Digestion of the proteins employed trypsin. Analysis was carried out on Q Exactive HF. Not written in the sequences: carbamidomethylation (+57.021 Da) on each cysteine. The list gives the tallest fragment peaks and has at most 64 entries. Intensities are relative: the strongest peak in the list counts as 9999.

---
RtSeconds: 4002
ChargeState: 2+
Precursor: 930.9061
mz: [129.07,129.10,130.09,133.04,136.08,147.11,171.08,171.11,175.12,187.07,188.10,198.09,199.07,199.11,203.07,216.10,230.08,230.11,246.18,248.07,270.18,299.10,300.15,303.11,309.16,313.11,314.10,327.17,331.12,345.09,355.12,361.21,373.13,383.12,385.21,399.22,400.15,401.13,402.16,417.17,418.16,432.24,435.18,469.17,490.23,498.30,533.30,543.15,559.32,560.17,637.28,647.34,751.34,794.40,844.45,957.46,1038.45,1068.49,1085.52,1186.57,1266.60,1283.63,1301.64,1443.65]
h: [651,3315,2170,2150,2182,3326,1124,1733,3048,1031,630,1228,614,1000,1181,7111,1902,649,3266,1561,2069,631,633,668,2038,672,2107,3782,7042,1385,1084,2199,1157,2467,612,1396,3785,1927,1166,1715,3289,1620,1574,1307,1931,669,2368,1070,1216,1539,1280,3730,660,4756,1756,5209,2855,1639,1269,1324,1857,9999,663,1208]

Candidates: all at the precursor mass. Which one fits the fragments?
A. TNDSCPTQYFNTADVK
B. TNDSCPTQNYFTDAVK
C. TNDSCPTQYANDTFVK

Answer: A (TNDSCPTQYFNTADVK).

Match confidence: very strong
Identified fragments: y(1) (147.11), y(2) (246.18), y(3) (361.21), y(4) (432.24), y(5) (533.30), y(6) (647.34), y(7) (794.40), y(8) (957.46), y(9) (1085.52), y(10) (1186.57), y(11) (1283.63), y(12) (1443.65), b(2) (216.10), b(3) (331.12), b(4) (418.16), y(1)-H2O (129.10), y(1)-NH3 (130.09), y(9)-NH3 (1068.49), y(11)-NH3 (1266.60), b(2)-H2O (198.09), b(2)-NH3 (199.07), b(3)-H2O (313.11), b(3)-NH3 (314.10), b(4)-H2O (400.15), b(4)-NH3 (401.13), b(5)-H2O (560.17), a(2) (188.10), int PT-CO (171.11), int AD (187.07), int PT (199.11), int DS (203.07), int ND (230.08), int TQ (230.11), int SC (248.07), int PTQ-H2O (309.16), int PTQ (327.17), int NTAD (402.16), int PTQY (490.23), int PTQYFN (751.34), imm. C(cam) (133.04), imm. Y (136.08)